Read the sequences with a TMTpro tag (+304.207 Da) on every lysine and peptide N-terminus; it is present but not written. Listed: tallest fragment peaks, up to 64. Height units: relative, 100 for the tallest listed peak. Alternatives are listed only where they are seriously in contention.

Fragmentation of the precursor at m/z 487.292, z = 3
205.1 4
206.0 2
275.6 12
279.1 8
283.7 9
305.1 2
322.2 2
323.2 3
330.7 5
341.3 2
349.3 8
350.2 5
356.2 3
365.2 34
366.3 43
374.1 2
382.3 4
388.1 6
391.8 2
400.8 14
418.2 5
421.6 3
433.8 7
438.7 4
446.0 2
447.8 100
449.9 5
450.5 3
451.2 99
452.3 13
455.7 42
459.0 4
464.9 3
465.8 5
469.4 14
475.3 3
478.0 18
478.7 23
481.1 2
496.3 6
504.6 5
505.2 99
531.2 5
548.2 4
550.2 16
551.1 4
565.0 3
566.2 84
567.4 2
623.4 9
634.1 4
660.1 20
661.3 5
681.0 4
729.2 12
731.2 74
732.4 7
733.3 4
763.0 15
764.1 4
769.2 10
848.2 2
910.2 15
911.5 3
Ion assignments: {"451.2": "y1+", "566.2": "y2+", "283.7": "y2++", "729.2": "y3+", "365.2": "y3++", "400.8": "y4++", "418.2": "b1+", "531.2": "b2+", "660.1": "b3+", "731.2": "b4+", "366.3": "b4++", "447.8": "b5++", "505.2": "b6++", "548.2": "y2-H2O+", "452.3": "y1+ 13C", "661.3": "b3+ 13C", "732.4": "b4+ 13C"}
Top candidate: IIEAYDK (firm)
Chemical formula: C55[13C]14H112N10[15N]4O19; Calculated monoisotopic mass: 1458.8579 Da; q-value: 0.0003; Observed mass: 1458.854 Da

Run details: Sampled organism(s): Bacillus phage SPO1. Experimental condition: material: phage-infected cell lysate; extract: soluble protein after heat treatment (PISA); multiplexed conditions: buffer control, 3′3′-cGAMP 200 µM, 3′3′-cGG 200 µM; heat gradient 48–58 °C. The proteins were cleaved with trypsin. Run on Orbitrap Eclipse, fragmented with CID. Expect fragment mass errors of up to 0.5 m/z.